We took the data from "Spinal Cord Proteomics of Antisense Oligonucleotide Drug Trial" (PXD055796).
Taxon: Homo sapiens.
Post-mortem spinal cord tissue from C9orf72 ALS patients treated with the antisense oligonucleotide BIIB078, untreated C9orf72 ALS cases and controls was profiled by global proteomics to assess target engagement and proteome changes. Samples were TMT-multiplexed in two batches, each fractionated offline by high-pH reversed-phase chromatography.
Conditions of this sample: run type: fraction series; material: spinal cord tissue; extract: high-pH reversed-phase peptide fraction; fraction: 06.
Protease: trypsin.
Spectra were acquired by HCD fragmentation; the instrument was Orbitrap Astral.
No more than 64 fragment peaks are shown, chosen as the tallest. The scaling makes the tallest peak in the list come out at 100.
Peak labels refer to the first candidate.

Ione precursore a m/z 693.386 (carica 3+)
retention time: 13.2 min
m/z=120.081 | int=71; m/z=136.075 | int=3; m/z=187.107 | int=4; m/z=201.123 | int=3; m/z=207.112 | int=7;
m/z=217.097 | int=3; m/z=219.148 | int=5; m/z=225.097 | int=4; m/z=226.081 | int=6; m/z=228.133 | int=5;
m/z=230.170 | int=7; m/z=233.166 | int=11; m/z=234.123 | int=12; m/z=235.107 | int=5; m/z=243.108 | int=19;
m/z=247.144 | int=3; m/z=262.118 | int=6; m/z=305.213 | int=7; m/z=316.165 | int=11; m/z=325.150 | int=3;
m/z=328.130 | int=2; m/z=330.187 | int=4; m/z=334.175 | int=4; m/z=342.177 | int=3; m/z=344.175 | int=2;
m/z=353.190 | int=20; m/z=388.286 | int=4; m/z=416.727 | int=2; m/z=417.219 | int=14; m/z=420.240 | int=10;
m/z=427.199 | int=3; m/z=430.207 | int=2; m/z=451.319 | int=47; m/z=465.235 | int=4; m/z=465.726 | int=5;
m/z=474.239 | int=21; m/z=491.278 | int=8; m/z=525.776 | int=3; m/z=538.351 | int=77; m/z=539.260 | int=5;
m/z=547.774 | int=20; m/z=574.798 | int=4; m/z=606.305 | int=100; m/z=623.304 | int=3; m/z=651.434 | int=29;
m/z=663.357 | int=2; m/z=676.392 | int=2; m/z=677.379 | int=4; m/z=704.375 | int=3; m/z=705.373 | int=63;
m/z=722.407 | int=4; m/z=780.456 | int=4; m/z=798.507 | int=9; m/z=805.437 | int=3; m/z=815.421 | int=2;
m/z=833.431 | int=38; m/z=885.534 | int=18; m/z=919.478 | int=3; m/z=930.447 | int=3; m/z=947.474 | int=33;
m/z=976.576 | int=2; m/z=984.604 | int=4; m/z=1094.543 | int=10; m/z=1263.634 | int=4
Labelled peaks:
120.081,immonium F
187.107,internal VS
201.123,internal IS
207.112,internal SF-CO
217.097,internal SF-H2O
219.148,internal FV-CO
228.133,internal VQ
234.123,internal NF-CO
235.107,internal SF
243.108,internal QN
247.144,internal FV
262.118,internal NF
305.213,intact tag
316.165,internal FVS-H2O
334.175,internal FVS
342.177,internal VQN
420.240,b1+
451.319,y1+
491.278,b2+
538.351,y2+
606.305,b3+
651.434,y3+
677.379,a4+
705.373,b4+
798.507,y4+
805.437,a5+
815.421,b5-H2O+
833.431,b5+
885.534,y5+
919.478,a6+
930.447,b6-NH3+
947.474,b6+
984.604,y6+
1094.543,b7+
Sequences that fit: {"[+304.2071]-DADVQNFVSFISK[+304.2071]": "99%"}
Modifications: a TMTpro tag on the N-terminus and a TMTpro tag on K13 | Calculated monoisotopic mass: 2077.1341 Da | Matched intensity: 78% | Backbone bonds with an ion: 12 of 12 | Protein: Enoyl-CoA delta isomerase 1, mitochondrial (ECI1, P42126) | Position in protein: 271-283 | Neutral mass: 2077.136 Da | Order not shown by the fragments: none